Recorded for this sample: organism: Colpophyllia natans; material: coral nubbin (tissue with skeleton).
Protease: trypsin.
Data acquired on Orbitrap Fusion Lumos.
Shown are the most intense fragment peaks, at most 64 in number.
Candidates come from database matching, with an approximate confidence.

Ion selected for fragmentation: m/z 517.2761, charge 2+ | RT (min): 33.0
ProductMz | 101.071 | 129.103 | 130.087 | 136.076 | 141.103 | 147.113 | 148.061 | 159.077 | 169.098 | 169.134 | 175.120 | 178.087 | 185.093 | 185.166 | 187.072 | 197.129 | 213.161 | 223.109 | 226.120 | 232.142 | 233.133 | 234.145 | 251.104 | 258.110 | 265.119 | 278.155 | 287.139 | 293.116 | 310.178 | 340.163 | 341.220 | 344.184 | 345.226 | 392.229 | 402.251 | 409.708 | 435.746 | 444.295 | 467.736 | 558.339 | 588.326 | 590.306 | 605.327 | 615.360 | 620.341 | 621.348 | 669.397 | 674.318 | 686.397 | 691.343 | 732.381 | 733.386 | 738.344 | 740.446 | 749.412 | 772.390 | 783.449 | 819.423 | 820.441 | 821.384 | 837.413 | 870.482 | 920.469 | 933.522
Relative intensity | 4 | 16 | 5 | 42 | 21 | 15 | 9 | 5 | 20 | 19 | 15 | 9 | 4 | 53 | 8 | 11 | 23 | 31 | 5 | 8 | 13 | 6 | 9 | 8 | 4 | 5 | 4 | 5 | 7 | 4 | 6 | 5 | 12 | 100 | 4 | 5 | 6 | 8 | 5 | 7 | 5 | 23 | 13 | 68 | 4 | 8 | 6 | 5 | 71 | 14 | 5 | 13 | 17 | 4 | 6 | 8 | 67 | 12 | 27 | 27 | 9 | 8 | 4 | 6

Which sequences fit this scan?
* YSPAGNVIGR, very high, 99%

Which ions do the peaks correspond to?
136.076 [imm. Y], 141.103 [int(PA-28)], 169.098 [int(PA)], 175.120 [y1], 185.093 [int(SP)], 185.166 [int(VI-28)], 213.161 [int(VI)], 223.109 [a2], 226.120 [int(PAG)], 232.142 [y2], 251.104 [b2], 340.163 [int(PAGN)], 345.226 [y3], 392.229 [y8^2], 435.746 [y9^2], 444.295 [y4], 558.339 [y5], 615.360 [y6], 686.397 [y7], 783.449 [y8], 870.482 [y9]

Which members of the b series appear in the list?
b2.

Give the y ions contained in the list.
y1, y2, y3, y4, y5, y6, y7, y8 and y9.

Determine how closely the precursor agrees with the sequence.
Referenced to the computed m/z of 517.2749, the error is +2.3 ppm.